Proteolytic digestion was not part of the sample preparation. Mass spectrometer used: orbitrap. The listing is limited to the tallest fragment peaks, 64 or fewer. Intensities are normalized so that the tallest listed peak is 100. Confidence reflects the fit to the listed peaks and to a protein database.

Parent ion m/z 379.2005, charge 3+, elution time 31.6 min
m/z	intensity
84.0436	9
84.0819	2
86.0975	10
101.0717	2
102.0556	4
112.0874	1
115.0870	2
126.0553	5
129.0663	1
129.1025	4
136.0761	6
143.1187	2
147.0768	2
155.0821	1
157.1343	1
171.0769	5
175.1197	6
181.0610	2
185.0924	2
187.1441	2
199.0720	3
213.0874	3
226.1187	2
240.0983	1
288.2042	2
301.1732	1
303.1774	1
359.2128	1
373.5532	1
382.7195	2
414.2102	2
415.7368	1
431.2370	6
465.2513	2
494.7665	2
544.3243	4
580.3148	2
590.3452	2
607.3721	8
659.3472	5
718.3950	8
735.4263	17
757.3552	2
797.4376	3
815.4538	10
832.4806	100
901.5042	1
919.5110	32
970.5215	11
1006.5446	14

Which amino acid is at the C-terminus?
Arginine (R)

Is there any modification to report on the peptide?
Negative.

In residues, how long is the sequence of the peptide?
Length: 9 residues.

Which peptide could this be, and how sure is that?
1. ESSPQYRLR | 0.99

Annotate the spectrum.
832.48 y(6), 919.51 y(7), 735.43 y(5), 1006.54 y(8), 815.45 y(6)-NH3, 86.10 imm(L/I), 84.04 imm(E-H2O), 607.37 y(4), 718.40 y(5)-NH3, 175.12 y(1), 136.08 imm(Y), 102.06 a(1), 199.07 b(2)-H2O, 590.35 y(4)-NH3, 101.07 imm(Q), 288.20 y(2), 226.12 internal PQ, 185.09 internal SP, 494.77 y(8)-H2O++, 901.50 y(7)-H2O, 112.09 imm(R-NH3)